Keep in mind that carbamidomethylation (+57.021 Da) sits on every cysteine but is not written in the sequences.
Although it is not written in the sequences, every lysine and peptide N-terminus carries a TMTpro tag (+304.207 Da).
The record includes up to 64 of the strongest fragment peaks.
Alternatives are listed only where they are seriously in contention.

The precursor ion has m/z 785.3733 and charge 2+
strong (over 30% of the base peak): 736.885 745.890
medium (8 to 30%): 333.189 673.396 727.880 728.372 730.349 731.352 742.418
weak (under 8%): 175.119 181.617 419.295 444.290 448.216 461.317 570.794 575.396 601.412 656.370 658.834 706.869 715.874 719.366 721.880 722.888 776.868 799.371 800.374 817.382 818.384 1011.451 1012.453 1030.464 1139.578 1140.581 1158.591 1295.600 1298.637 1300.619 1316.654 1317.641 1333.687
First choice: RPDS(+79.97)PGQDASR, confident
Mods: phosphorylation on S4
Mass error: +3.3 ppm
Bonds covered: 6 of 10
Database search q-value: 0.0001
Taxon: Mus musculus
Observed mass: 1568.732 Da
Peaks accounted for:
m/z 175.119: y1
m/z 333.189: y3
m/z 448.216: y4
m/z 461.317: b1
m/z 656.370: b3-NH3
m/z 673.396: b3
m/z 730.349: y7
m/z 742.418: b4-H3PO4
m/z 799.371: y8-H3PO4
m/z 1011.451: y10-H3PO4
m/z 1139.578: b8-H3PO4

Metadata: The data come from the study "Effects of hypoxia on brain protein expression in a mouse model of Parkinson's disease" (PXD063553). This one is from Mus musculus. The study tests whether chronic continuous hypoxia (11% oxygen) prevents neurodegeneration in a mouse Parkinson's disease model made by intrastriatal injection of alpha-synuclein preformed fibrils, with alpha-synuclein monomer as the control. Substantia nigra proteomes and phosphoproteomes from four groups (monomer or fibril injection, each under normoxia or hypoxia) were quantified by TMTpro multiplexing. Sample conditions: strain: C57BL/6J; material: substantia nigra; extract: phosphopeptide enrichment (Fe-NTA); method: TMTpro multiplex, Orbitrap LC-MS/MS; mixed conditions: alpha-synuclein monomer or preformed fibril injection, normoxia (21% oxygen) or hypoxia (11% oxygen). Proteins were digested with trypsin. These are HCD spectra.